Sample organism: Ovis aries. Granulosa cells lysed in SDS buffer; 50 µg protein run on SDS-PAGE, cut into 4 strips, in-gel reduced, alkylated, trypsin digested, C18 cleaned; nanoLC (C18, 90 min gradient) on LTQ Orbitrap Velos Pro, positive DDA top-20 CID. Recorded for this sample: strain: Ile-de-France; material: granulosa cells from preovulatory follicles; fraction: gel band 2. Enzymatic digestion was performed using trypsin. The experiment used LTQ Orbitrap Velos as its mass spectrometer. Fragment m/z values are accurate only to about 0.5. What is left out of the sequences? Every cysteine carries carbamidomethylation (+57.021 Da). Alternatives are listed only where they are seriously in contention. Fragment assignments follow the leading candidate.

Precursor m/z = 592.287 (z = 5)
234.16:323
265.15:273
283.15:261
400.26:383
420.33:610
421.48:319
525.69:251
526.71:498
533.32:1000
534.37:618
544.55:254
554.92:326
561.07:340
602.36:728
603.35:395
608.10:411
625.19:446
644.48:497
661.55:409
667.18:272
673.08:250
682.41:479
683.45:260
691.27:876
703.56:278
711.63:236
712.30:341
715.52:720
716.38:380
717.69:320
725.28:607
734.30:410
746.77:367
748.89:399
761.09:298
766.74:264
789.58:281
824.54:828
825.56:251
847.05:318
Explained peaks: 234.16 y2, 420.33 y4, 533.32 y5, 661.55 y6, 824.54 y7, 400.26 b4, 602.36 b6, 715.52 b7, 725.28 b13++, 789.58 b14++, 766.74 b20+++, 283.15 b3-H2O, 716.38 b7 M+1, 825.56 y7 M+1
Likeliest peptide: GDKVMAIYEGFTVQNEANKYQLSVSK, carrying a calcium ion in place of two protons (+37.947 Da) at an undetermined site (toss-up, 40%)
Measured neutral mass: 2956.399 Da